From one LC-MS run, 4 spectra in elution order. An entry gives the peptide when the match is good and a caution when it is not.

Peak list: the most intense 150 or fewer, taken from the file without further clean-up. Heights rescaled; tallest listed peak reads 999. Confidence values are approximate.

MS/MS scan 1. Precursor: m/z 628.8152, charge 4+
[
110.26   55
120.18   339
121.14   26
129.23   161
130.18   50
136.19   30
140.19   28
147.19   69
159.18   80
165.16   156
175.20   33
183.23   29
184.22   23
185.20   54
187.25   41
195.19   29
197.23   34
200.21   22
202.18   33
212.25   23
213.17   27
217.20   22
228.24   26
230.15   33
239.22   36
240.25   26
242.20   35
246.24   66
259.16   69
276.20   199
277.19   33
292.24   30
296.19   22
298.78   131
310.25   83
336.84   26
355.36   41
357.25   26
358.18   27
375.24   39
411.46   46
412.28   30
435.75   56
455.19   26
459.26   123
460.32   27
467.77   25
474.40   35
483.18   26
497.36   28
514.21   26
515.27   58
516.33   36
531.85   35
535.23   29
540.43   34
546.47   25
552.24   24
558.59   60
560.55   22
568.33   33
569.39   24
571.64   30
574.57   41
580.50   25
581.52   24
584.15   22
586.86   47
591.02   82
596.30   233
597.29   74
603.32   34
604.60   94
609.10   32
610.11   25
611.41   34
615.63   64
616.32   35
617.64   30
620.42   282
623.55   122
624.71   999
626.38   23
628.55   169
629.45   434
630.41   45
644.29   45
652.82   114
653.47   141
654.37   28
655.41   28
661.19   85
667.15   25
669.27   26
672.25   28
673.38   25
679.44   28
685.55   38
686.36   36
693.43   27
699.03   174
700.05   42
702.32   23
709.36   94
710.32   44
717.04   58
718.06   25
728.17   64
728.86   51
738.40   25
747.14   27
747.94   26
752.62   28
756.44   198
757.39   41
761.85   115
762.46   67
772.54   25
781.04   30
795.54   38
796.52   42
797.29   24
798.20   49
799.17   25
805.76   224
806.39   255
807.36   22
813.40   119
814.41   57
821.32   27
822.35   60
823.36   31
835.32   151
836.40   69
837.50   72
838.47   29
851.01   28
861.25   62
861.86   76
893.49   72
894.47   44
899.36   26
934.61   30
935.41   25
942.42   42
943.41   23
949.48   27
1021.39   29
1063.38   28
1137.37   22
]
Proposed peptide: unassigned

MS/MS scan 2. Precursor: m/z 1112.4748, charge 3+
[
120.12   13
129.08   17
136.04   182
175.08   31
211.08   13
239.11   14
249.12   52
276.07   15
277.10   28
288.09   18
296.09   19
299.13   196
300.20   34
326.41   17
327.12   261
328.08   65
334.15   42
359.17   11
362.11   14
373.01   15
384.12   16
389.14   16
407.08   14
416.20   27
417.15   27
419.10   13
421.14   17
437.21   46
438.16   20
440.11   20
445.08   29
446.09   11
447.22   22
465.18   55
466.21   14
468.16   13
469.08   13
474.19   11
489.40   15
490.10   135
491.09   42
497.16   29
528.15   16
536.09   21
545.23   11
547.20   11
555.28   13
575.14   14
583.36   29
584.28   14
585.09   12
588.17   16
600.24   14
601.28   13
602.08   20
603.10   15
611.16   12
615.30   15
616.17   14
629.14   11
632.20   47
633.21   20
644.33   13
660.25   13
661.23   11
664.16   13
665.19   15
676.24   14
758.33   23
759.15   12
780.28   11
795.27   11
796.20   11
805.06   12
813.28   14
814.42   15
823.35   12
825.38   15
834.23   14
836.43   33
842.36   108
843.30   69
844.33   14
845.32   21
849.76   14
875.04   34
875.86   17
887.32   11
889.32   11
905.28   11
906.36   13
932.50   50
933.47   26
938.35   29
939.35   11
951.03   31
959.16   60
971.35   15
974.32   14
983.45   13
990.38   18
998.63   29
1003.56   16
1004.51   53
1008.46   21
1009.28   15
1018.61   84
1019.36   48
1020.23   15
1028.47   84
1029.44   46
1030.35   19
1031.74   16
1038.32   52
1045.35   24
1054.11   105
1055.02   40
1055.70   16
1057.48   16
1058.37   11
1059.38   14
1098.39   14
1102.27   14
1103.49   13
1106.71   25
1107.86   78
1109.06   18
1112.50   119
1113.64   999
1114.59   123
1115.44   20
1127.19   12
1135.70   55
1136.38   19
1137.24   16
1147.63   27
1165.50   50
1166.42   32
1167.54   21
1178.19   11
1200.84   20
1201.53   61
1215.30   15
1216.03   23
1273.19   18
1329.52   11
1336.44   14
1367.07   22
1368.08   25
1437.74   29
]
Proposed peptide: YYYLGMDC(cam)YAGDDC(cam)LFYHGEPLSEQLR
Match confidence: 99%
Cleavages seen: 19 of 26; Source protein: Protein suppressor of sable (su(sable), P22293)
Assignments:
136.04 imm. Y
175.08 y1
288.09 y2
299.13 a2
327.12 b2
416.20 y3
490.10 b3
491.09 b3 isotope
528.15 y4-NH3
545.23 y4
583.36 y10^2+
660.25 b5
825.38 y7-NH3
842.36 y7
843.30 y7 isotope
875.04 y14^2+
906.36 b7
932.50 y15^2+
971.35 y8
1004.51 b16^2+
1018.61 y17^2+
1028.47 y9
1029.44 y9 isotope
1038.32 a8
1054.11 y18^2+
1106.71 parent-H2O^3+
1135.70 y19^2+
1165.50 y10
1166.42 y10 isotope
1367.07 y23^2+

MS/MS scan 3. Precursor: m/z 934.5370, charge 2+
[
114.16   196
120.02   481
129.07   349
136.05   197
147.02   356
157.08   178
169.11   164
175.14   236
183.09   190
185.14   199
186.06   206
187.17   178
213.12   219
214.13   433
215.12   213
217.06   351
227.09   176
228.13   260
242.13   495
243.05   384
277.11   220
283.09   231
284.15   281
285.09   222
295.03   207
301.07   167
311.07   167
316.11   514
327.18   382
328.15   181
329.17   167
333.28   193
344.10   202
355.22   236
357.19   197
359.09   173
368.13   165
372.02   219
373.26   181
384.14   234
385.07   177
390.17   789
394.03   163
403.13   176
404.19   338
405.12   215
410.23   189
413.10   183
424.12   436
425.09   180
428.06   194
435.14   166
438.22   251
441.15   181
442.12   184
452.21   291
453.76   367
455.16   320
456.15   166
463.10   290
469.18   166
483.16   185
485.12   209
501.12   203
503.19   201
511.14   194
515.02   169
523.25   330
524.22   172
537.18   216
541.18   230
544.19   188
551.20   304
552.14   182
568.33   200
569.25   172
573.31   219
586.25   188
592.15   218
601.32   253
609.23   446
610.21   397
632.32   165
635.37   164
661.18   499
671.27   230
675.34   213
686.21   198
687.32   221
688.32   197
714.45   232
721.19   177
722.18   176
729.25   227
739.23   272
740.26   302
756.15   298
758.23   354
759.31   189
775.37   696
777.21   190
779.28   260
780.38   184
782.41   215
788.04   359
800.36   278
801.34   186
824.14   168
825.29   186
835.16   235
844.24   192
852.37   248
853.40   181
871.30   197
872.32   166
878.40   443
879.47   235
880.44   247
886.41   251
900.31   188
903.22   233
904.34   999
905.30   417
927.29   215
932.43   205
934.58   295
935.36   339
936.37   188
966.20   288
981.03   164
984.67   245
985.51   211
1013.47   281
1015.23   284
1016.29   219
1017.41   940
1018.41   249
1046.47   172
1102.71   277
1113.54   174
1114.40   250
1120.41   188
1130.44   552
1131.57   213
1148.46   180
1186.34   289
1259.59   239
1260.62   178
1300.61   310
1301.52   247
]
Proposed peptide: LAGLNVGMVNVINAEIIK
Match confidence: 90%
Cleavages seen: 11 of 17; Source protein: Protein Gawky (gw, Q8SY33)
Assignments:
129.07 y1-H2O
147.02 y1
157.08 a2
185.14 b2
214.13 a3
242.13 b3
355.22 b4
452.21 b5-NH3
469.18 b5
568.33 b6
573.31 y5
687.32 y6
800.36 y7
801.34 y7 isotope
878.40 y17^2+
1013.47 y9
1300.61 y12
1301.52 y12 isotope

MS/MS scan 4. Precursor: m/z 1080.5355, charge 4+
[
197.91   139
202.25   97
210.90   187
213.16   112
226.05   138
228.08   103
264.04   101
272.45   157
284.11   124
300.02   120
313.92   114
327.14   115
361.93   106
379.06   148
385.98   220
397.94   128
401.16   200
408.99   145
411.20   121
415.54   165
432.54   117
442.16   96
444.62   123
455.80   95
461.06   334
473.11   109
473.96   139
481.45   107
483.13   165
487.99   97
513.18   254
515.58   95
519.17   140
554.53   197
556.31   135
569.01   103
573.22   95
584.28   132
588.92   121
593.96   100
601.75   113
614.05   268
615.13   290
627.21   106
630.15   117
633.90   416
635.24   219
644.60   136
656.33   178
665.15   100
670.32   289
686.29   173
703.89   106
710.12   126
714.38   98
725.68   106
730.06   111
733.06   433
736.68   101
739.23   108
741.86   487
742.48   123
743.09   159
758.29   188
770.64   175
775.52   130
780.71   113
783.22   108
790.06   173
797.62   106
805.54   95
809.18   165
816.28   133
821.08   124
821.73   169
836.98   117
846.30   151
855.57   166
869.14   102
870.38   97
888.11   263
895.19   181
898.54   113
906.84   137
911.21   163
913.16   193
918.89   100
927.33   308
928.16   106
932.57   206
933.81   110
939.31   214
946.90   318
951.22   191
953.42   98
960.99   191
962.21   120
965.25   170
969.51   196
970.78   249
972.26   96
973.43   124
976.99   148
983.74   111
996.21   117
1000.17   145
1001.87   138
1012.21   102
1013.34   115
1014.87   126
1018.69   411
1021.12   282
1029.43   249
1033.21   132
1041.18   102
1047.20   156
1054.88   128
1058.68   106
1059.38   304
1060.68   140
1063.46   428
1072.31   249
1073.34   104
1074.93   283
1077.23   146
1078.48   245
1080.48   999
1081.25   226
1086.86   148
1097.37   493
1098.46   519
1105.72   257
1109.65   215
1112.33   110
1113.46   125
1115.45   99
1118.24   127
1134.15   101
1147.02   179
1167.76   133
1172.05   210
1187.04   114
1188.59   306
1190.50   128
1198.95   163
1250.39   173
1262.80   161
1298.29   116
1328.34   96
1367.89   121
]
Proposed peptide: none found

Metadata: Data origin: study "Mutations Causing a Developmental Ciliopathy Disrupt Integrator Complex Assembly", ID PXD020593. Species in the dataset: Drosophila melanogaster and Homo sapiens. Sample conditions: strain: S2. The digestion used trypsin. Mass spectrometer used: Orbitrap Fusion. Fragment tolerance: 0.5 m/z.